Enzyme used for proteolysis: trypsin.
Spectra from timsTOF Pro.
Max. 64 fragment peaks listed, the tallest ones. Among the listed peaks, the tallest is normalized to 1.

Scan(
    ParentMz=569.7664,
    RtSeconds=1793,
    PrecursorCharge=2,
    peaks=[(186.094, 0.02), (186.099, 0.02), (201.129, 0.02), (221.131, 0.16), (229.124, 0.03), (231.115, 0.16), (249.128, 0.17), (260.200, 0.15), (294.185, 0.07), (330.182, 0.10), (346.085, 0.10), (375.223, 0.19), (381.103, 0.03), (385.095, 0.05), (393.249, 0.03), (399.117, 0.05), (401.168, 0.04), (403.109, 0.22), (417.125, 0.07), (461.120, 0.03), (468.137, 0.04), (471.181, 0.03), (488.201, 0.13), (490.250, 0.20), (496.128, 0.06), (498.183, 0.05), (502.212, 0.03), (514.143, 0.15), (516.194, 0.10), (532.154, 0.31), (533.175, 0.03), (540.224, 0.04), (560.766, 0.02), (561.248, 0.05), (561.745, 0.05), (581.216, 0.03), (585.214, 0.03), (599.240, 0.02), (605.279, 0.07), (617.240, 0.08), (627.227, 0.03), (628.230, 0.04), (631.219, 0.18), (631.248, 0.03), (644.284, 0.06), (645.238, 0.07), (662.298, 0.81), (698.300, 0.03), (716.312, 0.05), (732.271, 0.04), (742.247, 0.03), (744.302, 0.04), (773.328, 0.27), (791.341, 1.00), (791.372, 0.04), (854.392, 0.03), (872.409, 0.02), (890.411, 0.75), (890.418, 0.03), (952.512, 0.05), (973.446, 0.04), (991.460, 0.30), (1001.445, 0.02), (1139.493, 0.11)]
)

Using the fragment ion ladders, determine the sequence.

The 2+ precursor ion, m/z 569.7664, has neutral mass 1137.518 Da.

y ladder as read from the C-terminus, with water plus a proton (19.018) as the base:
y2 260.200: +241.182 = tentatively K + L/I, order unknown
y3 375.223: +115.023 = D
y4 490.250: +115.027 = a mass that would fit D
y5 605.279: +115.029 = D
y6 662.298: +57.019 = G
y7 791.341: +129.043 = E
y8 890.411: +99.070 = V
y9 991.460: +101.049 = T
Delta mass, final y ion to intact peptide (MH+): 147.07 = F

So far the sequence reads FTVEGD(115.027 Da)D(241.182 Da), with masses in place of the unread parts.

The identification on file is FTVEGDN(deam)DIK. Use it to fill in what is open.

N(deam) weighs 115.027, for the gap of 115.027.
IK weighs 241.179, for the gap of 241.182.
Its calculated mass is 1137.519 Da, and the precursor gives 1137.518.

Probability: 99%
Annotated peaks:
mz,ion
260.20,y2
375.22,y3
490.25,y4
605.28,y5
662.30,y6
791.34,y7
890.41,y8
991.46,y9
249.13,b2
644.28,y6-H2O
773.33,y7-H2O
872.41,y8-H2O
973.45,y9-H2O
231.12,b2-H2O
330.18,b3-H2O
221.13,a2
560.77,p-H2O^2+
561.25,p-NH3^2+
401.17,int VEGD
403.11,int GDN(deam)D
417.13,int EGDN(deam)
561.75,p-NH3^2+ iso1